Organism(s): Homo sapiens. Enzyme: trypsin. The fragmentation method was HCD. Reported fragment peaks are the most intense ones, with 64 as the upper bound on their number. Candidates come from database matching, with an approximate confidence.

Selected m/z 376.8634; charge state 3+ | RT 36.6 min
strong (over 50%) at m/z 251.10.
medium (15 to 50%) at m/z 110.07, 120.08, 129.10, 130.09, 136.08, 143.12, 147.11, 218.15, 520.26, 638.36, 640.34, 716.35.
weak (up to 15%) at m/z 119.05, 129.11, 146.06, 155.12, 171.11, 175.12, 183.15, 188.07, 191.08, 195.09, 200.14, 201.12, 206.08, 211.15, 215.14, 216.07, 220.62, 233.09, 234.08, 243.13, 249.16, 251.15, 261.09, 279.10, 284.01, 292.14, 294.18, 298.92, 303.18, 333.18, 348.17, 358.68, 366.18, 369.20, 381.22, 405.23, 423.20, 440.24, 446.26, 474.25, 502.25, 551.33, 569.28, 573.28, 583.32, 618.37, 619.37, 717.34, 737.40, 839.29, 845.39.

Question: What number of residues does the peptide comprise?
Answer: Its length is 10 residues.

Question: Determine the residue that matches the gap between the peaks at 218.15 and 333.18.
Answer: They sit 115.03 apart, and that matches aspartate (D) (residue mass 115.03).

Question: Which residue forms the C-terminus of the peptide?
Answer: K, lysine.

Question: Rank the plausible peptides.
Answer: DYLPGHLDAK (firm)

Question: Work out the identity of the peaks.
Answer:
H immonium 110.07
y1-H2O 129.10
y1-NH3 130.09
Y immonium 136.08
y1 147.11
internal LP-CO 183.15
internal GH 195.09
y2-H2O 200.14
y2-NH3 201.12
internal LP 211.15
y2 218.15
a2 251.10
b2-H2O 261.09
b2 279.10
internal PGH 292.14
y3 333.18
internal HLD 366.18
y7 2+ 369.20
internal LPGH 405.23
internal GHLD 423.20
y4 446.26
internal PGHLD 520.26
y5 583.32
y6 640.34
y7 737.40